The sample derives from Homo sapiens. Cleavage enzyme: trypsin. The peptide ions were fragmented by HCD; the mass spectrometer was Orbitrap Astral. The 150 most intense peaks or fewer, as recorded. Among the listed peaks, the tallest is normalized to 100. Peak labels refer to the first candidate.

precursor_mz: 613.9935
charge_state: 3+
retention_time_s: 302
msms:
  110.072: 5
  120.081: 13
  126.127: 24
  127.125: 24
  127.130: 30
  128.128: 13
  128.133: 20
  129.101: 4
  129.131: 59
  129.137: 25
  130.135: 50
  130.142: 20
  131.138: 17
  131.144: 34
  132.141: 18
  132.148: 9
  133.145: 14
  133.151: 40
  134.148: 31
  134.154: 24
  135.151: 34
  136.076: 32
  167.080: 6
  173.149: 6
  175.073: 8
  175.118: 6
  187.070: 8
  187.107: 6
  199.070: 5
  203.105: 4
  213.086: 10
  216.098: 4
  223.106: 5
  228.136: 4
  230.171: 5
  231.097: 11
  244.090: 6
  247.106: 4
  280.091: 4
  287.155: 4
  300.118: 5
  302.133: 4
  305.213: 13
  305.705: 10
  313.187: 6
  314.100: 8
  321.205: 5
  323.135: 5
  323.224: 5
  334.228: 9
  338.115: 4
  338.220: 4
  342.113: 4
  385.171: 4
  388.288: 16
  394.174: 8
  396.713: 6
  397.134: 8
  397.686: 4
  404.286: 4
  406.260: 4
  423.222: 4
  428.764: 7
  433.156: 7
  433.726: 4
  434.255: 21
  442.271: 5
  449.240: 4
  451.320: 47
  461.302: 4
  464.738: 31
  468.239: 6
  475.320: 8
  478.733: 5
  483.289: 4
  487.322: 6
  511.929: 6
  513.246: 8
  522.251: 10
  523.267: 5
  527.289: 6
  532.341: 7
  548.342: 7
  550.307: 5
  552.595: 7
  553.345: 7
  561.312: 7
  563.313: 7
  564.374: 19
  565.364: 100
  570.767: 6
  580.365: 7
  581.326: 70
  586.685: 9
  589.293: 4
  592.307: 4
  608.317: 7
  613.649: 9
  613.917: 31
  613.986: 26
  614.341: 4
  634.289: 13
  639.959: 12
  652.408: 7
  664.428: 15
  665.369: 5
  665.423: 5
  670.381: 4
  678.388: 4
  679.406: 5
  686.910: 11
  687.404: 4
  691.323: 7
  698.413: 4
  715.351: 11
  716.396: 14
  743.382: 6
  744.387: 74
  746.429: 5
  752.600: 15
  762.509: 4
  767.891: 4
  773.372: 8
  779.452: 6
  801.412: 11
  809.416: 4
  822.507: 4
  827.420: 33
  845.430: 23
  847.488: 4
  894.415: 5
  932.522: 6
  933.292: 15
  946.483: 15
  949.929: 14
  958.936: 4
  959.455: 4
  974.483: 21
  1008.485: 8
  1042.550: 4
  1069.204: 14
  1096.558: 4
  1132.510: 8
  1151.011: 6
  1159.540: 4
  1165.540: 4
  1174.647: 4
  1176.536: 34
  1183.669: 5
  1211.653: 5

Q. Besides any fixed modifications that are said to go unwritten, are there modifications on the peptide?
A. Yep: a TMTpro tag on the N-terminus and a TMTpro tag on K10.

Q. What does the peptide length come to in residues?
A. Its length is 10 residues.

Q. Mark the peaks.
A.
* 451.320 = y1
* 565.364 = y2
* 664.428 = y3
* 779.452 = y4
* 1096.558 = y7
* 434.255 = b1
* 581.326 = b2
* 744.387 = b3
* 845.430 = b4
* 974.483 = b5
* 1176.536 = b7
* 548.342 = y2-NH3
* 563.313 = b2-H2O
* 827.420 = b4-H2O
* 406.260 = a1
* 716.396 = a3
* 946.483 = a5
* 608.317 = parent-NH3+++
* 213.086 = int. TE-H2O
* 231.097 = int. TE
* 302.133 = int. SDV
* 433.156 = int. TESD
* 120.081 = imm. F
* 136.076 = imm. Y
* 305.213 = intact tag
* 126.127 = reporter ion
* 127.125 = reporter ion
* 127.130 = reporter ion
* 128.128 = reporter ion
* 128.133 = reporter ion
* 129.131 = reporter ion
* 129.137 = reporter ion
* 130.135 = reporter ion
* 130.142 = reporter ion
* 131.138 = reporter ion
* 131.144 = reporter ion
* 132.141 = reporter ion
* 132.148 = reporter ion
* 133.145 = reporter ion
* 133.151 = reporter ion
* 134.148 = reporter ion
* 134.154 = reporter ion
* 135.151 = reporter ion

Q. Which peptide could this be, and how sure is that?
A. [TMTpro]-EFYTESDVNK[TMTpro]
Conf.: almost certain, 99%
Next best: none in contention

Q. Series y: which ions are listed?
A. y1, y2, y3, y4 and y7.